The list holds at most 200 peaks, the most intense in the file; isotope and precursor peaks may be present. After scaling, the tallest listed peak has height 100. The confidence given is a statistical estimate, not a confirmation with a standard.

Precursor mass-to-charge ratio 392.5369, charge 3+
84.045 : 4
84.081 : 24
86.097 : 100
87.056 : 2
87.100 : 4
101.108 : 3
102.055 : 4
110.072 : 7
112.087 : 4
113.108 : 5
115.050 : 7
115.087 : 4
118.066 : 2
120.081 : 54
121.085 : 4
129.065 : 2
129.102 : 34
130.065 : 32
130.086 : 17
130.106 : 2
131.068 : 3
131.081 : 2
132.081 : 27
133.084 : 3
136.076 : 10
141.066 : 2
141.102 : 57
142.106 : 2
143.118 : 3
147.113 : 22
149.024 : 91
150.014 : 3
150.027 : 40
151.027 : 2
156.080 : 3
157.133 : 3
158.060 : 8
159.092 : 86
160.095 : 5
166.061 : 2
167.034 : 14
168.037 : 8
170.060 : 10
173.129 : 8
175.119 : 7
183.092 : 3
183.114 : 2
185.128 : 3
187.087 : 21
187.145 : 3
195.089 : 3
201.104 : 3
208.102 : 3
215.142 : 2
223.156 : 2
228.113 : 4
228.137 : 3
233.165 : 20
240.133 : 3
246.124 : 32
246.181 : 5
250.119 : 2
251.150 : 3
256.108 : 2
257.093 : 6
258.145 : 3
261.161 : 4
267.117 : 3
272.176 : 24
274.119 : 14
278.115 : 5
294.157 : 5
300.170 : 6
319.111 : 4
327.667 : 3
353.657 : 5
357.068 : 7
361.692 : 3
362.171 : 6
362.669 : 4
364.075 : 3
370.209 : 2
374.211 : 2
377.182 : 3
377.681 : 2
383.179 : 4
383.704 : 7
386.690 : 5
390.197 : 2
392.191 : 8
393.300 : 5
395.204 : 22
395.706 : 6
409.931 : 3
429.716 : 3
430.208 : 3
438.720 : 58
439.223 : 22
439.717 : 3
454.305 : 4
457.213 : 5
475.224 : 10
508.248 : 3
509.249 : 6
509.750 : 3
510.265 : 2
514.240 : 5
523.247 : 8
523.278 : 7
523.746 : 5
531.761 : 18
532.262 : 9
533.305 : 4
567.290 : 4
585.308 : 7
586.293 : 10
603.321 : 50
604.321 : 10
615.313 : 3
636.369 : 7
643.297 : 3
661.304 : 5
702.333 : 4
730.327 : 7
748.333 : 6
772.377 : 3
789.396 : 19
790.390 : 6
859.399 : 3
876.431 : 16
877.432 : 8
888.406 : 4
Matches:
* LWSWGRNEK [secure]
Molecular formula: C54H78N16O14; Monoisotopic mass: 1174.5883 Da; Precursor mass error: +0.4 ppm; Explained intensity: 51%; Cleavages seen: 6 of 8; Protein: Protein RCC2 (Rcc2, Q8BK67); Species: Mus musculus; Residues the ladder does not order: G5-R6, N7-E8
Ions assigned: imm. E-H2O 84.05, imm. K-NH3 84.08, imm. L/I 86.10, imm. N 87.06, imm. L/I M+1 87.10, imm. K 101.11, imm. E 102.06, imm. R-NH3 112.09, y1-H2O 129.10, y1-NH3 130.09, y1-H2O M+1 130.11, y1 147.11, imm. W 159.09, imm. W M+1 160.10, y3-NH3^2 187.09, int WS-CO 246.12, int WS-H2O 256.11, y2-H2O 258.15, a2 272.18, int WS 274.12, b2 300.17, y6-NH3^2 386.69, y3 390.20, y6^2 395.20, y6^2 M+1 395.71, y7-H2O^2 429.72, y7-NH3^2 430.21, y7^2 438.72, y7^2 M+1 439.22, int GRNE 457.21, y8-NH3^2 523.25, y8-NH3^2 M+1 523.75, y8^2 531.76, y8^2 M+1 532.26, y5-H2O 585.31, y5-NH3 586.29, y5 603.32, y5 M+1 604.32, y6-NH3 772.38, y6 789.40, y7-NH3 859.40, y7 876.43, y7 M+1 877.43

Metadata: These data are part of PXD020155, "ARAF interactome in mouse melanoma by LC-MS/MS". Sample source (organism): Mus musculus. Sample conditions: strain: NRAS-mutated mouse melanoma cells; material: cultured melanoma cells; medium: HAM F-12 with 10% fetal bovine serum; extract: anti-ARAF immunoprecipitation, on-bead tryptic digest. Proteolysis: trypsin. Data were collected with HCD fragmentation on Q Exactive HF-X.